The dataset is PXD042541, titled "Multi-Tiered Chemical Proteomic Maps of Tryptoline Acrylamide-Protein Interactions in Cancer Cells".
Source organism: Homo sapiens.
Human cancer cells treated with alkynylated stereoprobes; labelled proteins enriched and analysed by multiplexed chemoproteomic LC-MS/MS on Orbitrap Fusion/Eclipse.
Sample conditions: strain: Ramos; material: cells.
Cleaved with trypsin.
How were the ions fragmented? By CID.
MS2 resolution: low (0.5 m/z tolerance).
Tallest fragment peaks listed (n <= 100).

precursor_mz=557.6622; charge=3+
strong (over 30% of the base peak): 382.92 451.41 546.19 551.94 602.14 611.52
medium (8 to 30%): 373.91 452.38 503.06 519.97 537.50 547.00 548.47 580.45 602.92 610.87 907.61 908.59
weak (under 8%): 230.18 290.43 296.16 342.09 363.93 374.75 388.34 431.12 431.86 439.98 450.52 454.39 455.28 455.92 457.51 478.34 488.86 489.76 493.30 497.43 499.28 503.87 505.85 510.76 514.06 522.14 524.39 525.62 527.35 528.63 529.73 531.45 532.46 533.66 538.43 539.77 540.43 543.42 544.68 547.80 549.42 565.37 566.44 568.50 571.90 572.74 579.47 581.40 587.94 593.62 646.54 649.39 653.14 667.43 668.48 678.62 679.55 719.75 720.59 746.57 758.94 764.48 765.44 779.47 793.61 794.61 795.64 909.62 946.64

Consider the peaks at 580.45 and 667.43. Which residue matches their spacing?
The gap comes to 86.98. The residue that fits is serine (S), residue mass 87.03.

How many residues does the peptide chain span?
It has 9 residues.

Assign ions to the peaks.
373.91 [y4-H2O^2] | 382.92 [y4^2] | 439.98 [y5^2] | 451.41 [y1] | 454.39 [b5^2] | 497.43 [y6^2] | 503.06 [b6^2] | 537.50 [b7-H2O^2 or a2] | 546.19 [b7^2] | 551.94 [prec-H2O^3] | 580.45 [y2] | 581.40 [y2 iso1] | 602.14 [b8-H2O^2] | 667.43 [y3] | 668.48 [y3 iso1] | 678.62 [b3] | 679.55 [b3 iso1] | 764.48 [y4] | 765.44 [y4 iso1] | 793.61 [b4] | 907.61 [b5]

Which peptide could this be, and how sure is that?
(+304.21)-FLIDNPSEK(+304.21)
Confidence: 99%

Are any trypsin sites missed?
None.

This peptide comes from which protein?
Cleavage and polyadenylation specificity factor subunit 2 (CPSF2, Q9P2I0), residues 367 to 375.

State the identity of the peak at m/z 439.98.
Ion y5^2 is the peak at m/z 439.98: the last 5 residues (NPSEK), charge 2+.

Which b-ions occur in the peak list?
b3, b4, b5, b6 and b7.